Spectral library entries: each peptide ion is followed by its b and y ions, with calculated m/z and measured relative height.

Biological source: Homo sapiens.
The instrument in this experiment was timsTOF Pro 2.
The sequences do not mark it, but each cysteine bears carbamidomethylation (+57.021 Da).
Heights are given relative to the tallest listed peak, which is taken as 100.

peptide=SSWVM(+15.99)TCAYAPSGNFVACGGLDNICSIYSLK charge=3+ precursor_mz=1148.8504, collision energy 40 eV
260.197|30% y2
347.229|27% y3
460.219|82% b4
510.292|49% y4
607.254|58% b5
623.376|47% y5
708.302|86% b6
710.408|60% y6
720.364|74% y13^2
800.379|51% y14^2
835.897|70% y15^2
868.333|27% b7
870.439|56% y7
939.370|29% b8
958.966|56% y17^2
983.523|30% y8
1097.566|62% y9
1102.433|43% b9
1136.541|100% y21^2
1172.059|27% y22^2
1173.470|73% b10
1212.593|35% y10
1270.523|36% b11
1325.677|58% y11
1439.720|35% y13
1528.620|14% b14
1542.700|82% y28^2
1599.750|27% y14
1670.788|57% y15
1675.688|14% b15

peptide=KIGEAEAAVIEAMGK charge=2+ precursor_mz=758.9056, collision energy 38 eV
242.186|73% b2
406.212|43% y4
499.287|100% b5
535.254|18% y5
628.330|22% b6
648.339|20% y6
699.367|73% b7
747.407|88% y7
770.404|72% b8
818.444|50% y8
869.473|35% b9
889.481|60% y9
982.557|35% b10
1018.524|17% y10
1089.561|40% y11
1111.599|18% b11
1182.636|17% b12
1218.604|77% y12
1275.625|78% y13
1313.677|17% b13
1388.709|68% y14

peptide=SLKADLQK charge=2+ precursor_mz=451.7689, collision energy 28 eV
275.171|26% y2
329.218|21% b3
388.255|36% y3
400.255|20% b4
503.282|34% y4
515.282|44% b5
574.320|100% y5
628.366|34% b6
702.414|8% y6

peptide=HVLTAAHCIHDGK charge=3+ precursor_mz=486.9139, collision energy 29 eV
237.135|21% b2
319.161|20% y3
451.266|77% b4
456.220|39% y4
469.219|45% y8^2
522.303|100% b5
555.261|66% y10^2
569.304|57% y5
593.341|96% b6
628.304|18% b11^2
729.335|18% y6
890.430|20% b8
937.431|20% y8
1008.468|21% y9
1109.516|46% y10
1222.600|38% y11

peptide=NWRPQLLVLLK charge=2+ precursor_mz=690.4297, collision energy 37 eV
260.197|100% y2
373.281|86% y3
457.231|32% b3
682.342|26% b5
795.426|12% b6
1007.578|25% b8
1120.663|16% b9
1233.747|30% b10

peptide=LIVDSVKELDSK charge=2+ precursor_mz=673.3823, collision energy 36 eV
234.145|69% y2
326.244|67% b3
462.256|77% y4
528.303|100% b5
591.298|88% y5
719.393|98% y6
755.466|53% b7
818.462|53% y7
884.509|39% b8
905.494|17% y8
1020.521|77% y9
1112.620|48% b10
1119.589|16% y10
1232.673|36% y11